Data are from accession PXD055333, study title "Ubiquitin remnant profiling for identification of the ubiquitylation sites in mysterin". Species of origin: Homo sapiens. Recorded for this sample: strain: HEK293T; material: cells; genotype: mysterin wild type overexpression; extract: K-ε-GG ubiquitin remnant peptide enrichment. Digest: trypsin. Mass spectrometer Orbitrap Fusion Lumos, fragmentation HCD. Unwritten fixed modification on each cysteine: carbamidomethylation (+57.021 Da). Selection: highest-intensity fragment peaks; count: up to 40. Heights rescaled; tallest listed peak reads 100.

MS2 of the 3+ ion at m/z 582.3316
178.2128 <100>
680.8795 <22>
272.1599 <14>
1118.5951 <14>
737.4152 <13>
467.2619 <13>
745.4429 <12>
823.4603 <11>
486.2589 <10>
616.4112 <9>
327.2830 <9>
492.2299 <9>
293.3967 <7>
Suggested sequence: TGLIK[+114.0429]GSGTAEVELKK - very likely
Elemental formula: C75H133N21O26
Calculated monoisotopic mass: 1743.9731 Da
Share of listed intensity explained: 35%
Backbone bonds with an ion: 5 of 15
Protein match: Pyruvate kinase PKM (PKM, P14618)
Position in protein: 121-136
Species: Homo sapiens
Measured neutral mass: 1743.973 Da
Interpreted peaks: b3 272.16, y5 616.41, y12^2+ 680.88, y13^2+ 737.42, y6 745.44, y11 1118.60